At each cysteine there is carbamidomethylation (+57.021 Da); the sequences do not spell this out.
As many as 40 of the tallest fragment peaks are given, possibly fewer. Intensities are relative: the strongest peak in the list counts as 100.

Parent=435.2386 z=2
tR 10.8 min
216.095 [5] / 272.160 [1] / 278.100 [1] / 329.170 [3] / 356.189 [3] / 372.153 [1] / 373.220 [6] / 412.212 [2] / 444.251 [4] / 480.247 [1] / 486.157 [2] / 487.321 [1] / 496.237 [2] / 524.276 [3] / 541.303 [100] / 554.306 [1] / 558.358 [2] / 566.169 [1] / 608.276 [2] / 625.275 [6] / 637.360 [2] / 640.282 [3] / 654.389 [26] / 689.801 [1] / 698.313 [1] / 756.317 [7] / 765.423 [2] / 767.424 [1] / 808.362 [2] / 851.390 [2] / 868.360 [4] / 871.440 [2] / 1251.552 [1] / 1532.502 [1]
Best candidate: SQLPAPTR
Reliability: 99%
Also possible: nothing close
Molecular formula: C37H64N12O12 | Calculated mass: 868.4767 Da | Precursor error: -16.1 ppm | Intensity explained: 75% | Bond coverage: 4 of 7 | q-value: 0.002 | Protein: PhoD-like phosphatase domain-containing protein (PDIGIT_LOCUS2049, A0A9W4U7C8) | Precursor neutral mass: 868.463 Da | Order not fixed by the main ion series: S1-Q2, P6-R8
Fragment ions: {"b2": 216.095, "y3-NH3": 356.189, "y3": 373.220, "y4": 444.251, "y5-NH3": 524.276, "y5": 541.303, "y6-NH3": 637.360, "y6": 654.389, "y7-NH3": 765.423}

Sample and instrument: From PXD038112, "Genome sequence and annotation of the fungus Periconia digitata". The sample originates from Periconia digitata. Sample conditions: strain: Y3 (CNCM I-4278); material: mycelium. Proteins were subjected to digestion with trypsin. Analysis was carried out on timsTOF Pro.